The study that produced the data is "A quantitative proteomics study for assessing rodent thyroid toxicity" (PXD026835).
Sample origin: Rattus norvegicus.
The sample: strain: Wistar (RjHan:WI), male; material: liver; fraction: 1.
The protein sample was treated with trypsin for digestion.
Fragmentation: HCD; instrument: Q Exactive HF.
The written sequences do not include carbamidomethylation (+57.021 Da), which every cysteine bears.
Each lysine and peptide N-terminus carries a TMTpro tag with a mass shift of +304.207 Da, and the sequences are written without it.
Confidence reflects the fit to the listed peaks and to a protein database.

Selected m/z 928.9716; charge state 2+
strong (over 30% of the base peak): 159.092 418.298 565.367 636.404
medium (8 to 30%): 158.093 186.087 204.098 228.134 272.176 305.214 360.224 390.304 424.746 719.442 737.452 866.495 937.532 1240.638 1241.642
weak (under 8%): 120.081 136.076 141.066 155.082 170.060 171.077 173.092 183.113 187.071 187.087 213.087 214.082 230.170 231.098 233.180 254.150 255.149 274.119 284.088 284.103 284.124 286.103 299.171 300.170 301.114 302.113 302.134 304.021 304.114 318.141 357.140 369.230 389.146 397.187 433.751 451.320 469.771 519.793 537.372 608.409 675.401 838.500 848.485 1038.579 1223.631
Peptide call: LFATEATSDWLNAN [99%]
Mods: only the fixed ones | Calculated monoisotopic mass: 1855.9277 Da | Cleavages seen: 10 of 13 | From protein: Carbamoyl-phosphate synthase [ammonia], mitochondrial (Cps1, P07756) | Precursor neutral mass: 1855.929 Da | Cleavage: one end was not made by the enzyme
Peak annotations:
  120.08 immonium F
  155.08 internal AT-H2O
  159.09 immonium W
  173.09 internal AT
  186.09 y2-H2O
  187.07 y2-NH3
  204.10 y2
  213.09 internal TE-H2O
  228.13 internal LN
  231.10 internal TE
  272.18 internal WL-CO
  274.12 internal DW-CO
  284.12 internal ATE-H2O
  286.10 internal TSD-H2O
  299.17 internal LNA
  300.17 internal WL
  301.11 y3-NH3
  302.11 internal DW
  302.13 internal ATE
  304.11 internal TSD
  305.21 cleaved tag
  318.14 y3
  389.15 internal SDW
  390.30 a1
  418.30 b1
  537.37 a2
  565.37 b2
  608.41 a3
  636.40 b3
  719.44 b4-H2O
  737.45 b4
  838.50 a5
  848.49 b5-H2O
  866.50 b5
  937.53 b6
  1038.58 b7
  1240.64 b9